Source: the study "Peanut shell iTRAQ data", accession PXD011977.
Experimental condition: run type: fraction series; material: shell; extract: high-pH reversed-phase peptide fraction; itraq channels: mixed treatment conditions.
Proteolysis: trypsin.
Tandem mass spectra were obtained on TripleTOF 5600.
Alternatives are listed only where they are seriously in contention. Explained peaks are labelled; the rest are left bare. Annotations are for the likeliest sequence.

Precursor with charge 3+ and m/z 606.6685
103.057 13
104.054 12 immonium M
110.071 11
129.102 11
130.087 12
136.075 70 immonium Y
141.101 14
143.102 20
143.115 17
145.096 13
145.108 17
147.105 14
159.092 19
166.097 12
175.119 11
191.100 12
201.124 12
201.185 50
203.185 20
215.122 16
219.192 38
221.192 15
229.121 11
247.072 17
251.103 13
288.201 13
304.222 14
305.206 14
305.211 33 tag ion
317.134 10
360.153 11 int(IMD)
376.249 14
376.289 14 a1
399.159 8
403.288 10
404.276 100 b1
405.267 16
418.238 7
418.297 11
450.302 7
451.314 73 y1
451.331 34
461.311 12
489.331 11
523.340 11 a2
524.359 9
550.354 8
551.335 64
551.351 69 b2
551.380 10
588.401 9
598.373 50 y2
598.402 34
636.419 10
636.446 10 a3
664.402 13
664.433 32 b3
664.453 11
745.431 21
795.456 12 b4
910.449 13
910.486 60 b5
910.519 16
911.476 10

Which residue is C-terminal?
It is lysine (K).

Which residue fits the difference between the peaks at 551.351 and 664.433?
Observed difference: 113.082. Matching residue: leucine or isoleucine (L/I). Residue mass: 113.084.

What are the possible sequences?
  (+304.21)-VFIMDYFFK(+304.21) - 0.95

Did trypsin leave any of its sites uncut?
Count: 0.

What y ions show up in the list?
y1 and y2.

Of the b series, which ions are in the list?
b1, b2, b3, b4 and b5.